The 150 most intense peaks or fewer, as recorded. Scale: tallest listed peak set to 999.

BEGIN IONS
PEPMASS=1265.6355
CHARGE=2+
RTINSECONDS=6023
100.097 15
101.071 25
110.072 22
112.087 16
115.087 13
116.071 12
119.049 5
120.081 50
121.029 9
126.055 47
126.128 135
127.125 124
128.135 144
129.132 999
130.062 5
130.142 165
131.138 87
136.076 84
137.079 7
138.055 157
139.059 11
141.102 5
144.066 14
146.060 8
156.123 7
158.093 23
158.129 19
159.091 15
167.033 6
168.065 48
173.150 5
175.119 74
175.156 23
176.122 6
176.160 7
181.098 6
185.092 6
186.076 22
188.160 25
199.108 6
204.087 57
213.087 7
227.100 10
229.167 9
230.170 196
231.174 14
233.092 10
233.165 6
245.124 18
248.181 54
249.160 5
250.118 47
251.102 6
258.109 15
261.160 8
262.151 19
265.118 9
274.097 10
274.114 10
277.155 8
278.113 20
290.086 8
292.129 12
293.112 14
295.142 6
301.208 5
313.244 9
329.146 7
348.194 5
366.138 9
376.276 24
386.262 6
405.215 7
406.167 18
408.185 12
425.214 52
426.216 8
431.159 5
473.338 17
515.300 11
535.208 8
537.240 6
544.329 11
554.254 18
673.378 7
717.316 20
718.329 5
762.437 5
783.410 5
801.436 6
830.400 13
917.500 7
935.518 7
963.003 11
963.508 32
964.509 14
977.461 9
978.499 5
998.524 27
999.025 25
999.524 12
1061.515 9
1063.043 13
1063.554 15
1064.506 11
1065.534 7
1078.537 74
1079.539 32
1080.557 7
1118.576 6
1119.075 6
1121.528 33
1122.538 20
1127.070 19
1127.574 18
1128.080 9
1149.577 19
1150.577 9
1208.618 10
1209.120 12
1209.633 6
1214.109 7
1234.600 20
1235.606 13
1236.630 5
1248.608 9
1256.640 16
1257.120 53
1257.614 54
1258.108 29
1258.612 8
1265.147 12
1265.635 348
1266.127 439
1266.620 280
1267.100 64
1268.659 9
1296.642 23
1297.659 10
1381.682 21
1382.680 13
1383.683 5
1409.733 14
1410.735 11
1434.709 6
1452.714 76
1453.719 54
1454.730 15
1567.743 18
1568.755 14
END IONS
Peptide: NYQEAK(tmt)DAFLGSFLYEYSR [0.90]
Mods: a TMT 6/10/11-plex tag on K6
Monoisotopic mass: 2529.2379 Da
Intensity explained: 62%
Bonds covered: 18 of 18
Protein: Albumin (ALB, P02769)
Order not shown by the fragments: none
Annotated peaks: 101.071 is imm(Q); 112.087 is imm(R-NH3); 120.081 is imm(F); 126.128 is reporter ion; 127.125 is reporter ion; 128.135 is reporter ion; 129.132 is reporter ion; 130.142 is reporter ion; 131.138 is reporter ion; 136.076 is imm(Y); 137.079 is imm(Y) iso1; 158.093 is y1-NH3; 175.119 is y1; 176.122 is y1 iso1; 230.170 is tag ion; 231.174 is tag ion iso1; 233.092 is int YS-H2O; 233.165 is int FL-CO; 245.124 is y2-NH3; 249.160 is int LY-CO; 250.118 is a2; 251.102 is int YS; 258.109 is int QE; 261.160 is int FL; 262.151 is y2; 265.118 is int YE-CO; 277.155 is int LY; 278.113 is b2; 292.129 is int YQ; 293.112 is int YE; 329.146 is int QEA; 348.194 is int SFL; 405.215 is int FLGS; 406.167 is b3; 408.185 is y3-NH3; 425.214 is y3; 426.216 is y3 iso1; 535.208 is b4; 544.329 is int AK(tmt)D; 554.254 is y4; 717.316 is y5; 830.400 is y6; 935.518 is a6; 963.003 is y14++; 963.508 is b6; 964.509 is b6 iso1; 977.461 is y7; 998.524 is y15++; 999.025 is y15++ iso1; 999.524 is y15++ iso2; 1061.515 is b7-NH3; 1063.043 is y16++; 1063.554 is y16++ iso1; 1064.506 is y8; 1078.537 is b7; 1079.539 is b7 iso1; 1121.528 is y9; 1122.538 is y9 iso1; 1127.070 is y17++; 1127.574 is y17++ iso1; 1128.080 is y17++ iso2; 1149.577 is b8; 1150.577 is b8 iso1; 1208.618 is y18++; 1209.120 is y18++ iso1; 1234.600 is y10; 1235.606 is y10 iso1; 1257.120 is prec-NH3++; 1257.614 is prec-NH3++ iso1; 1258.108 is prec-NH3++ iso2; 1258.612 is prec-NH3++ iso3; 1296.642 is b9; 1381.682 is y11; 1382.680 is y11 iso1; 1383.683 is y11 iso2; 1409.733 is b10; 1410.735 is b10 iso1; 1434.709 is y12-H2O; 1452.714 is y12; 1453.719 is y12 iso1; 1454.730 is y12 iso2; 1567.743 is y13; 1568.755 is y13 iso1

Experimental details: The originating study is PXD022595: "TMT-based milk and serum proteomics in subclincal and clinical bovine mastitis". Sample from Bos taurus. Naturally occurring bovine mastitis was studied by quantifying milk and serum proteome changes in healthy cows, cows with subclinical mastitis and cows with clinical mastitis. Samples from individual cows were TMT sixplex labelled together with a pooled internal standard and analysed by shotgun LC-MS/MS; these runs are the serum sets. Sample conditions: material: serum. Protein cleavage by trypsin. Run on Q Exactive.